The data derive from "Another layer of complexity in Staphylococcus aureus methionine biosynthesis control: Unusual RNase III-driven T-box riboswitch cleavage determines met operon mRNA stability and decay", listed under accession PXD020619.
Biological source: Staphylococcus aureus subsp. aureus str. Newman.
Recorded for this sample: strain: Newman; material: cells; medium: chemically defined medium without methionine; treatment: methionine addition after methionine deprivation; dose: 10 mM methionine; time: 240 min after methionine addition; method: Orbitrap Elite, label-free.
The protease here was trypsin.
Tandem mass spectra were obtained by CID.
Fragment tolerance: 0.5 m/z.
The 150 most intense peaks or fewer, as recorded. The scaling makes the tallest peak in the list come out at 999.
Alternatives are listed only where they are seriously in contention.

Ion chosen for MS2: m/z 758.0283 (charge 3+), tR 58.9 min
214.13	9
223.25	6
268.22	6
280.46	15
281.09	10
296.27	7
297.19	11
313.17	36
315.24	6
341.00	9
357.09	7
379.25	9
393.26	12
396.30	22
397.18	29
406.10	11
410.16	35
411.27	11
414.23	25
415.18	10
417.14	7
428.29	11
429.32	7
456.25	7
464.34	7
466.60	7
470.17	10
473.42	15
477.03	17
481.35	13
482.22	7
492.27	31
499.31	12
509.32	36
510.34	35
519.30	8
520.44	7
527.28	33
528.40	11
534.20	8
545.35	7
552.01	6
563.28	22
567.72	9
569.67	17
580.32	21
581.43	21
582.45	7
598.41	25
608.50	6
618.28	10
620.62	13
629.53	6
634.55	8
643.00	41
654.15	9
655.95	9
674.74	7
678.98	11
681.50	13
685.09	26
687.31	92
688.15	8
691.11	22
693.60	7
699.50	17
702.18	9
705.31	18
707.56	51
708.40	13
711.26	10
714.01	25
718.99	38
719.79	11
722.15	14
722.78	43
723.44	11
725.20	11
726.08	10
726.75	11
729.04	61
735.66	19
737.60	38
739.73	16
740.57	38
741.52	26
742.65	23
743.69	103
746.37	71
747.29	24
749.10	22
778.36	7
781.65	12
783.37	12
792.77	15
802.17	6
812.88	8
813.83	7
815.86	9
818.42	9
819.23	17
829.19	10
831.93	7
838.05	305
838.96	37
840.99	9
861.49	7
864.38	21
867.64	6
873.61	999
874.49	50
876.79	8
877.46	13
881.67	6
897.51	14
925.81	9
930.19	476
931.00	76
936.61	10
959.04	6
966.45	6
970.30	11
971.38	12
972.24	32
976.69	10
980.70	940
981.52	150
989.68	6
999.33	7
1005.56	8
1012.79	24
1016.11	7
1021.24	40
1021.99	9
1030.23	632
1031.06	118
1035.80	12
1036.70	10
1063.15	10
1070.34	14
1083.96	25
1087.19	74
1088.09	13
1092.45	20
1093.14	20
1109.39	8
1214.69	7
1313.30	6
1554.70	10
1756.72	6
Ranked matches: {"VNVTLAC[Carbamidomethyl]TEC[Carbamidomethyl]GD[Carbamidomethyl]RNYITTK": 0.40, "VNVTLAC[Carbamidomethyl]TEC[Carbamidomethyl]GDRNYITTK[Carbamidomethyl]": 0.25}
Precursor neutral mass: 2271.063 Da
Annotation under the best match: 643.00 y10²⁺, 707.56 y11²⁺, 838.05 y13²⁺, 873.61 y14²⁺, 930.19 y15²⁺, 980.70 y16²⁺, 1030.23 y17²⁺, 687.31 y17³⁺, 1087.19 y18²⁺, 313.17 b3, 414.23 b4, 527.28 b5, 598.41 b6, 864.38 y14-H2O²⁺, 396.30 b4-H2O, 397.18 b4-NH3, 509.32 b5-H2O, 580.32 b6-H2O, 581.43 b6-NH3, 528.40 b5 M+1, 582.45 b6-NH3 M+1